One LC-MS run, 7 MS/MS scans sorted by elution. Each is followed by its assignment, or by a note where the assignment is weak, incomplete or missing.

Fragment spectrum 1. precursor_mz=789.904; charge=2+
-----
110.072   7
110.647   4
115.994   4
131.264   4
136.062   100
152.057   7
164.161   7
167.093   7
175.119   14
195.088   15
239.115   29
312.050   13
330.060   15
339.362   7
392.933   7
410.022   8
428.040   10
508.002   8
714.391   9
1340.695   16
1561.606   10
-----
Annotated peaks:
175.119 → y1 +R
714.391 → y7
1340.695 → y14
239.115 → b2 +TH
110.072 → immonium H
Interpretation: THGEGGNLVGSPLQGR (prob. 60%); something unlisted (prob. 40%)

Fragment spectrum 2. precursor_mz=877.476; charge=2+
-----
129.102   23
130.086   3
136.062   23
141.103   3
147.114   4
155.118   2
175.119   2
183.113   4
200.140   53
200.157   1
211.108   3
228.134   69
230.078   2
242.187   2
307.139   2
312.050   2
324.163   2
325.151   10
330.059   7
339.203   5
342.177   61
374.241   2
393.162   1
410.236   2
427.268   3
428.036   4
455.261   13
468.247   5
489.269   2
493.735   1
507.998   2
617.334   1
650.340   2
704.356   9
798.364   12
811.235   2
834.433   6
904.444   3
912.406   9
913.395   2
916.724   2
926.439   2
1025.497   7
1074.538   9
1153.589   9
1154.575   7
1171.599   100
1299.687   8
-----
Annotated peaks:
147.114 → y1 +K
374.241 → y3 +NI
489.269 → y4 +D
617.334 → y5 +Q
704.356 → y6 +S
904.444 → y8 +AE
1074.538 → y10 +GL
1171.599 → y11 +P
1299.687 → y12 +K
650.340 → y12(2+)
228.134 → b2 +NI
342.177 → b3 +N
455.261 → b4 +I
129.102 → y1-H2O
130.086 → y1-NH3
242.187 → y2-H2O
1153.589 → y11-H2O
1154.575 → y11-NH3
211.108 → b2-NH3
324.163 → b3-H2O
325.151 → b3-NH3
200.140 → a2
427.268 → a4
230.078 → internal DN
339.203 → internal PGLA
468.247 → internal PGLAE
Interpretation: NINIKPGLAESQDNIK (prob. 99%)
Chemical formula: C75H128N22O26
Calculated mass: 1752.9370 Da

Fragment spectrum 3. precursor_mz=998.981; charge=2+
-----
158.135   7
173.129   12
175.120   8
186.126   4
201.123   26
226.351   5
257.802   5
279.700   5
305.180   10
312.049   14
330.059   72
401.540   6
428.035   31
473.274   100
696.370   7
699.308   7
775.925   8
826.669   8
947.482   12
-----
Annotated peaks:
305.180 → y3 +TGK
473.274 → y5 +PA
947.482 → y9
201.123 → b2 +TV
173.129 → a2
Interpretation: TVISSSNETMPVYDPATGK (prob. 60%); something unlisted (prob. 40%)

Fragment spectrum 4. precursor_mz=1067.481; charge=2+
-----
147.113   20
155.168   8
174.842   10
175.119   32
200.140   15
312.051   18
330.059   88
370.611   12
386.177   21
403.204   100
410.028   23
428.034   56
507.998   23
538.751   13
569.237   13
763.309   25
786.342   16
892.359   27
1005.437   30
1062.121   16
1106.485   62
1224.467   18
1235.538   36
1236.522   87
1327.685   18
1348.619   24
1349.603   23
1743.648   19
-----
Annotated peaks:
175.119 → y1 +R
403.204 → y3 +NN
763.309 → y6 +NMD
892.359 → y7 +E
1005.437 → y8 +I
1106.485 → y9 +T
1235.538 → y10 +E
1348.619 → y11 +L
786.342 → b7
386.177 → y3-NH3
Interpretation: LTFDGDHLETIENMDNNR (prob. 90%)
Chemical formula: C88H136N26O34S
Calculated mass: 2132.9433 Da

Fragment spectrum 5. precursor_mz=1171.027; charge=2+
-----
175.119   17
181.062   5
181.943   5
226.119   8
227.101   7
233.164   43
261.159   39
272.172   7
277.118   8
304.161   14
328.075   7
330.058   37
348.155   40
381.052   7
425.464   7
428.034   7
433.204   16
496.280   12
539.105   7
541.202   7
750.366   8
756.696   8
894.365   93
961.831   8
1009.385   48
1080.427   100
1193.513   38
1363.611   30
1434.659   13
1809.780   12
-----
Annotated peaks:
175.119 → y1 +R
304.161 → y2 +E
433.204 → y3 +E
894.365 → y7
1009.385 → y8 +D
1080.427 → y9 +A
1193.513 → y10 +L
1363.611 → y12 +GL
1434.659 → y13 +A
1809.780 → y16 +SQC(cam)
261.159 → b2 +LF
233.164 → a2
277.118 → internal FE
348.155 → internal FEA
Interpretation: LFEAASQC(cam)AGLLADC(cam)TAEEER (prob. 99%)
Chemical formula: C96H153N27O37S2
Calculated mass: 2340.0362 Da

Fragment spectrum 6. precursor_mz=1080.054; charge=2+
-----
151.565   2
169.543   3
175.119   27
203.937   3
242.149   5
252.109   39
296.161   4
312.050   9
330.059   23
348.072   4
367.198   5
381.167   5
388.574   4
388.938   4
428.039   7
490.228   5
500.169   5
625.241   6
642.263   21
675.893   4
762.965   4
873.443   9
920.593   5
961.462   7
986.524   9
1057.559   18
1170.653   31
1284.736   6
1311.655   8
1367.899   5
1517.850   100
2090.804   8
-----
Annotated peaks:
175.119 → y1 +R
490.228 → y4 +AED
873.443 → y8
986.524 → y9 +I
1057.559 → y10 +A
1170.653 → y11 +L
1517.850 → y14 +PHI
252.109 → b2 +HN
642.263 → b5 +FNE
381.167 → b3-H2O
625.241 → b5-NH3
Interpretation: HNFNEPHILAIAQAIAEDR (prob. 90%)
Chemical formula: C95H147N29O29
Calculated mass: 2158.0919 Da

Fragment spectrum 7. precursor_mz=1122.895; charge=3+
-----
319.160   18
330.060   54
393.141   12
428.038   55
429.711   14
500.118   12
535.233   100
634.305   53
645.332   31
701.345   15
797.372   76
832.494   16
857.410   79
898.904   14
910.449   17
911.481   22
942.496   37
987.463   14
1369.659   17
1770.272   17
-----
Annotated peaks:
319.160 → y3 +DGK
535.233 → y5 +TD
634.305 → y6 +V
797.372 → y7 +Y
910.449 → y8 +L
1369.659 → y13
701.345 → b7
942.496 → b9 +IQ
Interpretation: LGVQSTDIQPSPVSGMSTVLTDSGVLYVTDDGK (prob. 90%)
Chemical formula: C144H236N36O54S
Calculated mass: 3365.6548 Da

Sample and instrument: Phosphopeptide enrichment by HAMMOC; proteomics LC-MS/MS processed with MaxQuant. Digestion: trypsin.